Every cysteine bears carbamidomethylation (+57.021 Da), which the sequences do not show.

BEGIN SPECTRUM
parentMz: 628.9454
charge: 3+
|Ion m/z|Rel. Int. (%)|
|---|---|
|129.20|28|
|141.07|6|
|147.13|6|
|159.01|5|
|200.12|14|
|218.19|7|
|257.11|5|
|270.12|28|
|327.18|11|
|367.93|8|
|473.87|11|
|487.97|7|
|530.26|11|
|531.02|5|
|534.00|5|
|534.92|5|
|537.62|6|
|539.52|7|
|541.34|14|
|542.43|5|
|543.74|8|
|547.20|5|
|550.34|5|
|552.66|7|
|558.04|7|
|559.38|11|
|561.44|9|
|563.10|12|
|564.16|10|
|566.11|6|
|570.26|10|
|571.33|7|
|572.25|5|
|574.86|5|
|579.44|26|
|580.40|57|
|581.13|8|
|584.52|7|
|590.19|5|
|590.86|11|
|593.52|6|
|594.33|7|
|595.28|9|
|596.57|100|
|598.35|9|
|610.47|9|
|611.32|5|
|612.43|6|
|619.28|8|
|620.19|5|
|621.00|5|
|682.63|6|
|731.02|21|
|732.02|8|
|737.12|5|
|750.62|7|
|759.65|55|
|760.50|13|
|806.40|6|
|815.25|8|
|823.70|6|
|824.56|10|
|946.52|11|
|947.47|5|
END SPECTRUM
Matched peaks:
- 596.57: prec-H3PO4+++
- 580.40: b16+++
- 759.65: y14++
- 129.20: y1-H2O
- 270.12: b3-H3PO4
- 579.44: y10-H2O++
- 731.02: y13++
- 946.52: y8
- 473.87: y8++
- 327.18: b4-H3PO4
- 581.13: a6
- 367.93: y6++ or b3
- 619.28: y5
- 682.63: y12++
- 147.13: y1
- 141.07: b2-H3PO4
- 947.47: y8 13C
Candidate sequences:
1) S[Phospho]AEGPSTTKPDDKEQSK (95%)
Formula: C73H122N21O35P
Calculated monoisotopic mass: 1883.8150 Da
From protein: Microtubule-associated protein 6 (MAP6, Q96JE9)
Species: Homo sapiens
Precursor neutral mass: 1883.814 Da
Stretches of unproven order: S1-E3, S6-K9, P10-D12, K13-S16

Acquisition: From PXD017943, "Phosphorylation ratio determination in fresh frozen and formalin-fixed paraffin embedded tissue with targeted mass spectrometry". The sample comes from Homo sapiens. Acquisition instrument: Orbitrap Fusion Lumos. The fragment scans are low resolution (about ±0.5 m/z).